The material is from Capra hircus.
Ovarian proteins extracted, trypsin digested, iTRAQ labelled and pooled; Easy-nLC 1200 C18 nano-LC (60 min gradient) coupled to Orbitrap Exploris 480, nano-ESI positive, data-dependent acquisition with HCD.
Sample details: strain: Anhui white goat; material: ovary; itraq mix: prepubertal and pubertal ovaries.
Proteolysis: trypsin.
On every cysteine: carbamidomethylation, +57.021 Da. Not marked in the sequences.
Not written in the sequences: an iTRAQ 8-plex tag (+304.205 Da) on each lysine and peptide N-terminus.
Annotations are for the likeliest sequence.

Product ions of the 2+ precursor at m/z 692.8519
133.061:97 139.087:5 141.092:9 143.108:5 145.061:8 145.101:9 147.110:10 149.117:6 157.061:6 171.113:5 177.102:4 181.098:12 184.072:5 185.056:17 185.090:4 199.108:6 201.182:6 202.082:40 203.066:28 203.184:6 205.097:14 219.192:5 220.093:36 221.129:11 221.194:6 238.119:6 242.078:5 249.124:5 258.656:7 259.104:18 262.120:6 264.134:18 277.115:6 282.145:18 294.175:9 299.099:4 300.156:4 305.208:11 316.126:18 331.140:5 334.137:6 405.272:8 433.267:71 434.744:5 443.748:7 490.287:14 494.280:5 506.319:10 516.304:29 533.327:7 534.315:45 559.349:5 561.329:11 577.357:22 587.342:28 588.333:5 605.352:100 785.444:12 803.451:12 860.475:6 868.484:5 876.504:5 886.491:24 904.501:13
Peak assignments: y1 = 133.061, y2 = 220.093, y3 = 277.115, y4 = 334.137, b1 = 433.267, b2 = 534.315, b3 = 605.352, b5 = 803.451, b6 = 904.501, y2-H2O = 202.082, y2-NH3 = 203.066, y3-H2O = 259.104, y4-H2O = 316.126, b2-H2O = 516.304, b3-H2O = 587.342, b3-NH3 = 588.333, b5-H2O = 785.444, b6-H2O = 886.491, a1 = 405.272, a2 = 506.319, a3 = 577.357, a6 = 876.504, int(GS) = 145.061, int(PT-CO) = 171.113, int(FG-CO) = 177.102, int(PT-H2O) = 181.098, int(PT) = 199.108, int(FG) = 205.097, int(TF-CO) = 221.129, int(TF) = 249.124, int(FGG) = 262.120, int(PTT-H2O) = 282.145, int(PTT) = 300.156
Peptide: QTAPTTFGGSN
Estimated probability: 99%
Lower-ranked matches: none
Error: -3.2 ppm; Observed mass: 1383.689 Da; Peptide ends: one end was not made by the enzyme